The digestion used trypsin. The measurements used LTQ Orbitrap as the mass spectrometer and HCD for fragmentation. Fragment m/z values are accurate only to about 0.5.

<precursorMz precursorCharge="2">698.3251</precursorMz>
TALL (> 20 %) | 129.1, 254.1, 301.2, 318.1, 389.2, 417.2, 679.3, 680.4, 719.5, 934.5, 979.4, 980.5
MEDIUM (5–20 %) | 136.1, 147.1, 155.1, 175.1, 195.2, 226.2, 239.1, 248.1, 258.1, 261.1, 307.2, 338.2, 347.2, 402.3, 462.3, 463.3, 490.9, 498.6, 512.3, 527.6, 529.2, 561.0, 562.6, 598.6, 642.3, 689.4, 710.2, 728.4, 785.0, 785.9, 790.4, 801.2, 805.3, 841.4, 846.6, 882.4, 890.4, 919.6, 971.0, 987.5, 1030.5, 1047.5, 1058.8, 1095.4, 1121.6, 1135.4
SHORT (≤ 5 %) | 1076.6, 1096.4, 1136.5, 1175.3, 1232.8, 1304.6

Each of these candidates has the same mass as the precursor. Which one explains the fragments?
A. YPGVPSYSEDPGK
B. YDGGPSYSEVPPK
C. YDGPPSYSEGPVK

YPGVPSYSEDPGK, labeled A. The number of matched b and y ions is 10 for A, 2 for B and 3 for C.

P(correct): 98%
Matched peaks: 979.4 [y9], 389.2 [a4 or y7-18(2+)], 301.2 [y3], 318.1 [b3], 980.5 [b9], 417.2 [b4], 129.1 [y1-18], 1135.4 [y11], 261.1 [b2], 689.4 [p-18(2+)], 147.1 [y1], 882.4 [y8], 1095.4 [b10], 1136.5 [y11 iso1], 1096.4 [b10 iso1], 1232.8 [y12]